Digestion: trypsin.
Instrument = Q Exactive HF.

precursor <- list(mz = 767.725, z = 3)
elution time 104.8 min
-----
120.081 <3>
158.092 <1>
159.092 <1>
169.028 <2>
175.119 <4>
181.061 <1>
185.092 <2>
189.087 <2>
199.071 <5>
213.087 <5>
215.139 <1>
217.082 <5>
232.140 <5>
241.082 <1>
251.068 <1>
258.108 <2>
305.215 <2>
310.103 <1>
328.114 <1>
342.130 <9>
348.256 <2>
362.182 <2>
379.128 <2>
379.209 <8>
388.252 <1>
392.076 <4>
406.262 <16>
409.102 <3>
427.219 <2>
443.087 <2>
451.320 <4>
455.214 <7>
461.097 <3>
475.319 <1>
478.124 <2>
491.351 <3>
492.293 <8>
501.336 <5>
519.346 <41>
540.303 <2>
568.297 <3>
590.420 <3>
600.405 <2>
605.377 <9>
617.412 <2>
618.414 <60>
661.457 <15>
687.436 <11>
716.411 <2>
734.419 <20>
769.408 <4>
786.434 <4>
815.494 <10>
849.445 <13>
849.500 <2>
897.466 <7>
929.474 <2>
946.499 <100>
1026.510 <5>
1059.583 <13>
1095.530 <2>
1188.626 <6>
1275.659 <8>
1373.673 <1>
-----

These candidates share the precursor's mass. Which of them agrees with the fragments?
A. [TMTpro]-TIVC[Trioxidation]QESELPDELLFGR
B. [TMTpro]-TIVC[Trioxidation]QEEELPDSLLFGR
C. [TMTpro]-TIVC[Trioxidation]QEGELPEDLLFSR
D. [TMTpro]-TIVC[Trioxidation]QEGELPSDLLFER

The answer is A.

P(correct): 0.90
Ion assignments: 120.081 immonium F; 158.092 y1-NH3; 175.119 y1; 185.092 PD-CO internal; 189.087 ES-CO internal; 199.071 ES-H2O internal; 213.087 PD internal; 217.082 ES internal; 232.140 y2; 251.068 VC[Trioxidation] internal; 258.108 QE internal; 305.215 cleaved tag; 342.130 PDE internal; 362.182 y3-NH3; 379.128 VC[Trioxidation]Q internal; 379.209 y3; 406.262 b1; 409.102 C[Trioxidation]QE internal; 427.219 SELP internal; 455.214 ELPD internal; 491.351 a2; 492.293 y4; 501.336 b2-H2O; 519.346 b2; 568.297 PDELL internal; 590.420 a3; 600.405 b3-H2O; 605.377 y5; 618.414 b3; 716.411 y6-H2O; 734.419 y6; 769.408 b4; 849.445 y7; 897.466 b5; 929.474 y8-NH3; 946.499 y8; 1026.510 b6; 1059.583 y9; 1095.530 b7-H2O; 1188.626 y10; 1275.659 y11